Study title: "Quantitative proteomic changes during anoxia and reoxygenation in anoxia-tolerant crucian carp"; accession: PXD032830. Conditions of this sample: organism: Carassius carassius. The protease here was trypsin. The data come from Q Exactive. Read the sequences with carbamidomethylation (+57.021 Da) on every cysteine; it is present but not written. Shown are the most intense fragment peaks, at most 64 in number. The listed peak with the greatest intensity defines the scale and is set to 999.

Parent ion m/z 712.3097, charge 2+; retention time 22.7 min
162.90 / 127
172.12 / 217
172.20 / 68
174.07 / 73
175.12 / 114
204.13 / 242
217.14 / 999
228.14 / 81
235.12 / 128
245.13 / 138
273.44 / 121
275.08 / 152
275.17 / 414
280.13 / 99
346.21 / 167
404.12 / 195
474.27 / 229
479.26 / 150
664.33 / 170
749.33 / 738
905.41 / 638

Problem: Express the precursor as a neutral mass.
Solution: 1422.605 Da, calculated as (m/z − 1.00728) × 2.

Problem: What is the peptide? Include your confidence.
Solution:
1. MLNCGVCDQAAGK (prob. 99%)

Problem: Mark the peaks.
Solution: a2 = 217.14; y7 = 749.33; y9 = 905.41; y3 = 275.17; y2 = 204.13; y5 = 474.27; int. CDQ = 404.12; y4 = 346.21; int. NC = 275.08; b2 = 245.13

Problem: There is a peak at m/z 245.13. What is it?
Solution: The signal at m/z 245.13 is annotated b2: the first 2 residues (ML), charge 1+.

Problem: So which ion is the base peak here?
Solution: Identity of m/z 217.14: a2 - the first 2 residues (ML), charge 1+, minus CO.